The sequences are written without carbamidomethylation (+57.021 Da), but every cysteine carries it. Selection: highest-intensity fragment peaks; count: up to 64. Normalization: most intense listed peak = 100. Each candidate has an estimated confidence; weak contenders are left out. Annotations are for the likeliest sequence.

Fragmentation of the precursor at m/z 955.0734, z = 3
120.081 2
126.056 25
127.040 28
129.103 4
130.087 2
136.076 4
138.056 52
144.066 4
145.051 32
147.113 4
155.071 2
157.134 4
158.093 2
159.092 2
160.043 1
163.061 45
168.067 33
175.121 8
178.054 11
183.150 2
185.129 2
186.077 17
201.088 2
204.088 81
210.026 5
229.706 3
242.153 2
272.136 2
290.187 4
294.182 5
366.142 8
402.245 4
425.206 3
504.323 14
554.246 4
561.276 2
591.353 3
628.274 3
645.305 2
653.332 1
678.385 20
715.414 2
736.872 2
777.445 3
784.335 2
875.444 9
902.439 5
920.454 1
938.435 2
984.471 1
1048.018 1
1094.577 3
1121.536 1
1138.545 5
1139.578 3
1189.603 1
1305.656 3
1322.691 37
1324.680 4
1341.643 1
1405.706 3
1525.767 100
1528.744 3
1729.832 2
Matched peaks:
| m/z | ion |
|---|---|
| 120.081 | imm(F) |
| 129.103 | y1-H2O |
| 130.087 | y1-NH3 |
| 138.056 | ox HexNAc fragment |
| 144.066 | ox HexNAc fragment |
| 147.113 | y1 |
| 157.134 | a2 |
| 168.067 | ox HexNAc-2H2O |
| 185.129 | b2 |
| 186.077 | ox HexNAc-H2O |
| 204.088 | ox HexNAc |
| 294.182 | y2 |
| 366.142 | ox HexHexNAc |
| 504.323 | y4 |
| 561.276 | y10-NH3++ |
| 591.353 | y5 |
| 628.274 | b6-NH3 |
| 645.305 | b6 |
| 678.385 | y6 |
| 777.445 | y7 |
| 1121.536 | y10-NH3 |
| 1138.545 | y10 |
| 1322.691 | Y0 |
| 1525.767 | Y1 |
Top hit: ALSCN(+1540.53)VSSPIFK
Match confidence: fairly high, 90%
Molecular formula: C116H191N17O63S; Monoisotopic mass: 2862.1985 Da; Precursor mass error: -0.1 ppm; Matched intensity: 63%; Backbone bonds with an ion: 7 of 11; Protein: Integrin alpha-L (ITGAL, P20701); Taxon: Homo sapiens; Order taken from the database: A1-L2, S3-N5, P9-I10

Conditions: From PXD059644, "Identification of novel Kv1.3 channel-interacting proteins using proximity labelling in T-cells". This sample is of Homo sapiens origin. The sample: strain: Jurkat clone E6-1; material: cells; medium: RPMI-1640 with 10% FBS. Proteolysis: trypsin. The peptides were measured on Q Exactive. Note that fragments of known charge are reported as if singly charged.